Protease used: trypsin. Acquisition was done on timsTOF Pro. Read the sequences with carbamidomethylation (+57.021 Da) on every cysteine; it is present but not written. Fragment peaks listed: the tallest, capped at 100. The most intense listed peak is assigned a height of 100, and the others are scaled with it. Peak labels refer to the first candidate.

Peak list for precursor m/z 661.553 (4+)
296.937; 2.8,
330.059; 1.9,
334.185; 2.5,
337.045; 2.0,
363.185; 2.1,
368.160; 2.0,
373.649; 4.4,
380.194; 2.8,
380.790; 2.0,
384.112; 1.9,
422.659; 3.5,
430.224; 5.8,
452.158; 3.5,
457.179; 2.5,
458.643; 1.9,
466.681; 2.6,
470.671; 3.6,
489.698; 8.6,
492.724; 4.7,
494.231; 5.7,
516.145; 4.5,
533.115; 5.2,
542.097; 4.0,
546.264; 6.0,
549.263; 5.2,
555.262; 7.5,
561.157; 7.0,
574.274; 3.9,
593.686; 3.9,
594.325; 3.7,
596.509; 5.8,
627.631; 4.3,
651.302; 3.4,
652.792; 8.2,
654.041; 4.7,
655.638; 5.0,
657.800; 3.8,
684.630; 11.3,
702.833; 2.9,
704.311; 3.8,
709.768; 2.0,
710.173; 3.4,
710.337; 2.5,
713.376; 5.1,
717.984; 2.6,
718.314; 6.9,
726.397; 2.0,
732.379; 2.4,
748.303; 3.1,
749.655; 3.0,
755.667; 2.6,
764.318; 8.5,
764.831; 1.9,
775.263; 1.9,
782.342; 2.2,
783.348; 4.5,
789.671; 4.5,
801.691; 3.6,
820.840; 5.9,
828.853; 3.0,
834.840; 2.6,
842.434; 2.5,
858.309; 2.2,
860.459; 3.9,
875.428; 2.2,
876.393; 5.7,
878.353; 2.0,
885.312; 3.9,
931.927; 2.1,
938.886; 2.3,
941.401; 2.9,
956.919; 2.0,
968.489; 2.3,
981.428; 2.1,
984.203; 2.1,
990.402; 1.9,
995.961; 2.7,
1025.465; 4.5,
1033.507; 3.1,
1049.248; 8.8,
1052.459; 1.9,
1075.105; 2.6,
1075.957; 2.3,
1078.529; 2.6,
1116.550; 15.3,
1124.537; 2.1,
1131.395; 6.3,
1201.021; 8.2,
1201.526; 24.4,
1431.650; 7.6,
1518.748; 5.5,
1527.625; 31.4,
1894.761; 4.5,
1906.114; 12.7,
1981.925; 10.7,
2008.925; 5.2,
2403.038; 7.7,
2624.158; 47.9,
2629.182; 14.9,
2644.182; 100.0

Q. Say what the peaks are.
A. 764.318: y5, 878.353: y6, 1527.625: y12, 828.853: y13++, 956.919: y15++, 1075.957: y17++, 1201.021: y19++, 380.194: b3, 594.325: b5, 430.224: b7++, 1116.550: b9, 2008.925: b17, 373.649: y5-H2O++, 1894.761: y15-H2O, 713.376: b6-H2O, 702.833: b12-NH3++, 931.927: b16-NH3++, 995.961: b17-H2O++

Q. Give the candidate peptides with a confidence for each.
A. ELHITHQQEPHANETNEHYCR, 0.99

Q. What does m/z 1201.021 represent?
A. The signal at m/z 1201.021 corresponds to y19++, namely the last 19 residues (HITHQQEPHANETNEHYCR), charge 2+.

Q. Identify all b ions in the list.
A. b3, b5, b7, b9 and b17.

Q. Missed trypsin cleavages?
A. Zero.